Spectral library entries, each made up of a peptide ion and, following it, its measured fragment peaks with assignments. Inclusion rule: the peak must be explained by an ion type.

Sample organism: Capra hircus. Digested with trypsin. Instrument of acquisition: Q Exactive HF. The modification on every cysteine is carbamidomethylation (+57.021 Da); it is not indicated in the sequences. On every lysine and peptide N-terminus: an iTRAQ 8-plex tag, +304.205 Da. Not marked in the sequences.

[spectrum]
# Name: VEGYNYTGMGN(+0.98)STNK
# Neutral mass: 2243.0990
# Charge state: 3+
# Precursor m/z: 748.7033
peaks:
104.05:25 <imm(M)>
136.08:100 <imm(Y)>
159.08:3 <internal TG>
161.07:6 <internal GM-CO>
173.06:3 <internal GN(+0.98)>
189.07:5 <internal GM>
260.09:2 <internal GN(+0.98)S>
305.21:17 <whole tag>
376.28:6 <a1>
404.28:41 <b1>
451.31:21 <y1>
505.33:3 <a2>
533.32:25 <b2>
565.36:18 <y2>
590.34:30 <b3>
666.40:16 <y3>
725.41:13 <a4>
735.40:2 <b4-H2O>
753.41:33 <b4>
849.43:2 <b5-H2O>
867.45:53 <b5>
907.47:3 <y6-H2O>
925.49:15 <y6>
1002.52:6 <a6>
1030.51:7 <b6>
1113.55:5 <y8>
1171.56:3 <b8-NH3>
1188.58:8 <b8>
Est. probability: 90%

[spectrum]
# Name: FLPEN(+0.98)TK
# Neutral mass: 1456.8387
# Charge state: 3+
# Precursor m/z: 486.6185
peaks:
102.05:12 <imm(E)>
305.21:17 <whole tag>
342.13:6 <internal PEN(+0.98)>
424.28:23 <a1>
447.25:3 <y5²⁺>
451.32:24 <y1>
452.28:100 <b1>
537.37:13 <a2>
552.36:23 <y2>
565.36:29 <b2>
667.39:16 <y3>
778.42:6 <y4-H2O>
796.43:7 <y4>
Est. probability: 99%

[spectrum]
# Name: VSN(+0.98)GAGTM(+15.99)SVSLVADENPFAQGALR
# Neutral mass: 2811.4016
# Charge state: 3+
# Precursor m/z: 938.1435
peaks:
159.11:15 <internal SV-CO>
173.13:15 <internal SL-CO>
175.12:42 <y1>
187.11:8 <internal SV>
201.12:16 <internal SL>
217.06:19 <internal M(+15.99)S-H2O>
217.13:17 <internal PF-CO>
235.07:9 <internal M(+15.99)S>
245.13:12 <internal PF>
256.13:20 <internal SVS-H2O>
274.14:8 <internal SVS>
288.20:10 <y2>
316.17:11 <internal PFA>
404.28:99 <b1>
416.26:34 <y4>
491.31:33 <b2>
527.30:10 <y5-NH3>
544.32:24 <y5>
606.34:71 <b3>
615.36:29 <y6>
663.36:22 <b4>
734.40:49 <b5>
762.43:12 <y7>
791.42:40 <b6>
842.45:9 <y8-NH3>
859.48:100 <y8>
874.46:54 <b7-H2O>
892.46:50 <b7>
956.50:8 <y9-NH3>
973.52:45 <y9>
1039.50:22 <b8>
1084.56:9 <y10-H2O>
1085.55:12 <y10-NH3>
1102.56:37 <y10>
1108.52:27 <b9-H2O>
1126.53:20 <b9>
1217.59:41 <y11>
1288.63:65 <y12>
1294.62:20 <b11-H2O>
1387.70:23 <y13>
1587.81:15 <y15>
Est. probability: 99%

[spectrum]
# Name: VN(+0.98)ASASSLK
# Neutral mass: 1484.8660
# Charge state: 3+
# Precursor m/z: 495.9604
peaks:
131.08:12 <internal AS-CO>
141.07:7 <internal AS-H2O>
147.08:5 <internal SS-CO>
157.06:7 <internal SS-H2O>
159.08:20 <internal AS>
175.07:4 <internal SS>
187.07:3 <internal N(+0.98)A>
282.70:5 <y2²⁺>
305.21:22 <whole tag>
376.29:8 <a1>
404.28:73 <b1>
451.31:100 <y1>
519.30:67 <b2>
562.35:6 <a3>
564.40:23 <y2>
590.34:39 <b3>
649.38:4 <a4>
651.43:11 <y3>
659.36:34 <b4-H2O>
677.37:27 <b4>
730.40:4 <b5-H2O>
738.46:9 <y4>
748.41:11 <b5>
817.44:9 <b6-H2O>
835.44:3 <b6>
904.46:6 <b7-H2O>
Est. probability: 99%